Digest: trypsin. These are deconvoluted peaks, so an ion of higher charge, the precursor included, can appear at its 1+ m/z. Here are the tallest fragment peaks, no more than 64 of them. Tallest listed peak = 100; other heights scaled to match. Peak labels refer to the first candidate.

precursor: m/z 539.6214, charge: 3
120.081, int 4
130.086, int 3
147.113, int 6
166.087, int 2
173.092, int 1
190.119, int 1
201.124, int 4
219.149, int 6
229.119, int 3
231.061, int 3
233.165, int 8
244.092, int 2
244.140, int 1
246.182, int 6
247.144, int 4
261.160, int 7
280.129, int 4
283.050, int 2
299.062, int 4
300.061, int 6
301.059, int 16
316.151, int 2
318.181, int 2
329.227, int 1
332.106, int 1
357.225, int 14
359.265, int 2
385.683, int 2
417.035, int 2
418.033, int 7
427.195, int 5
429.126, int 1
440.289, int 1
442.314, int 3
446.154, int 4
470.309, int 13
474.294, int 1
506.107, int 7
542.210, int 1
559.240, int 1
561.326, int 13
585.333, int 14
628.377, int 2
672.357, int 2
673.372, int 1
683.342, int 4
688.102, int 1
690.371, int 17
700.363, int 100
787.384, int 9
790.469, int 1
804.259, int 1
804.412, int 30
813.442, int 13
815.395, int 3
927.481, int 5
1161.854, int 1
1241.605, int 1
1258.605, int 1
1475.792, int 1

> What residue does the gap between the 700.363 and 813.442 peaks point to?
Gap 113.079: leucine or isoleucine (L/I), residue mass 113.084.

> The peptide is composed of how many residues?
Its length is 14 residues.

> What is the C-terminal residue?
K (lysine).

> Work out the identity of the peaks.
y1 +K (147.113), y2 +V (246.182), y3 +I (359.265), y4 +D (474.294), y5 +S (561.326), y6 +E (690.371), y7 +N (804.412), b2 +RS (244.140), b3 +I (357.225), b4 +I (470.309), b5 +D (585.333), b6 +D (700.363), b7 +L (813.442), b8 +N (927.481), b11 +ESD (1258.605), y1-17 (130.086), y6-18 (672.357), y7-17 (787.384), b6-17 (683.342), a3 (329.227), a4 (442.314), int(SI) (201.124), int(ID) (229.119), int(DD) (231.061), int(NE) (244.092), int(SDI) (316.151), int(NESD) (446.154)

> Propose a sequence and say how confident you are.
RSIIDDLNESDIVK
Match confidence: 99%